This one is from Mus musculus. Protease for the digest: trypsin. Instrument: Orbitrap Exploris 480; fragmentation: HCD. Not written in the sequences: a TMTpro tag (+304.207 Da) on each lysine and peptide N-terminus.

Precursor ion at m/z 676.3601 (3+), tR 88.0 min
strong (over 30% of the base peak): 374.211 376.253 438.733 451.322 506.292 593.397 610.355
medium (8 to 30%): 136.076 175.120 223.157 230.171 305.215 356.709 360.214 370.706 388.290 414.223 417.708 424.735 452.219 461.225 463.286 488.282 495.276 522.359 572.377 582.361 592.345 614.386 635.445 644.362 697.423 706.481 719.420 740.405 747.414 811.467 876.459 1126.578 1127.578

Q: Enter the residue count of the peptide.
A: Residue count: 11.

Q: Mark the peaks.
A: 451.32 = y1 +K | 614.39 = y2 +Y | 376.25 = b1 +A | 463.29 = b2 +S | 610.36 = b3 +F | 747.41 = b4 +H | 374.21 = b4 2+ | 876.46 = b5 +E | 438.73 = b5 2+ | 495.28 = b6 2+ +L | 697.42 = y3-CH4SO | 811.47 = y4-CH4SO | 592.35 = b3-H2O | 582.36 = a3 | 719.42 = a4 | 136.08 = immonium Y | 305.22 = intact tag

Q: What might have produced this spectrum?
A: {"ASFHELYNM[Oxidation]YK": "very high"}

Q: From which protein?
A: Unconventional myosin-VI (Myo6, Q64331), residues 709 to 719.

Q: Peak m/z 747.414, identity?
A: m/z 747.414 is assigned as b4, that is, the first 4 residues (ASFH), charge 1+.

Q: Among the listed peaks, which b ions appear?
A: b1, b2, b3, b4, b5 and b6.

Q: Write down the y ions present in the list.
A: y1 and y2.